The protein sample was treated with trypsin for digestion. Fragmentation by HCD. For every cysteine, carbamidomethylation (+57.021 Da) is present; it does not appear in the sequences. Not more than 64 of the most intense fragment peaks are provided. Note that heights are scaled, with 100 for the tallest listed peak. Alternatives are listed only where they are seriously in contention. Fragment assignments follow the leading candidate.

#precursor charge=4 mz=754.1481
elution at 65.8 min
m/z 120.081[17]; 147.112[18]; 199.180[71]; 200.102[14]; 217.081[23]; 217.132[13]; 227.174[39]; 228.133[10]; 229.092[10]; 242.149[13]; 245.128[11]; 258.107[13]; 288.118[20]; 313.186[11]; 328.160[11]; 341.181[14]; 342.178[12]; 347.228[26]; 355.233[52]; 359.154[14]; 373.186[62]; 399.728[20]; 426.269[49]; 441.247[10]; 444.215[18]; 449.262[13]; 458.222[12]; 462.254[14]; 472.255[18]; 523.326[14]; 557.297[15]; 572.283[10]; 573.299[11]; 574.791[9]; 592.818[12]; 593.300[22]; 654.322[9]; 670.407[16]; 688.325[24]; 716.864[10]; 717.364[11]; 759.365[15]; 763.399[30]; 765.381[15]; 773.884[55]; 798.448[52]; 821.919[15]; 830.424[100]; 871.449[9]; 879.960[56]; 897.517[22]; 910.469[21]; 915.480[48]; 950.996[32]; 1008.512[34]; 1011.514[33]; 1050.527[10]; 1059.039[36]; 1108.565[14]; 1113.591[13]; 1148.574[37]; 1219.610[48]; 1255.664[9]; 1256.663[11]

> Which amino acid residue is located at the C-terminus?
It is lysine (K).

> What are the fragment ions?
[(147.112, "y1"), (347.228, "y3"), (462.254, "y4"), (593.300, "y5"), (763.399, "y7"), (910.469, "y8"), (1011.514, "y9"), (1148.574, "y10"), (574.791, "y10²⁺"), (1219.610, "y11"), (716.864, "y13²⁺"), (773.884, "y14²⁺"), (830.424, "y15²⁺"), (879.960, "y16²⁺"), (915.480, "y17²⁺"), (950.996, "y18²⁺"), (1008.512, "y19²⁺"), (1059.039, "y20²⁺"), (1108.565, "y21²⁺"), (227.174, "b2"), (355.233, "b3"), (426.269, "b4"), (523.326, "b5"), (798.448, "b7"), (897.517, "b8"), (1113.591, "b10"), (1255.664, "b12"), (821.919, "y15-NH3²⁺"), (871.449, "y16-NH3²⁺"), (1050.527, "y20-NH3²⁺"), (199.180, "a2"), (200.102, "internal QA"), (217.081, "internal TD"), (217.132, "internal PF-CO"), (228.133, "internal QV"), (229.092, "internal NN"), (242.149, "internal IQ"), (245.128, "internal PF"), (258.107, "internal DAA"), (288.118, "internal TDA"), (313.186, "internal IQA"), (328.160, "internal NNV"), (342.178, "internal LNN"), (359.154, "internal TDAA"), (373.186, "internal PFQ"), (441.247, "internal VLNN"), (472.255, "internal PFQV"), (573.299, "internal PFQVT"), (688.325, "internal PFQVTD"), (120.081, "immonium F"), (717.364, "y13²⁺+i"), (1256.663, "b12+i")]

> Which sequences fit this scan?
LIQAPFQVTDAAVLNNVAHTFGLMDTVK
Posterior probability: 99%
Alternative assignments: none close

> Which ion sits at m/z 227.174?
You are looking at b2 at m/z 227.174, which corresponds to the first 2 residues (LI), charge 1+.

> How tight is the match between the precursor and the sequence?
The calculated m/z is 754.1508, so the error is -3.6 ppm.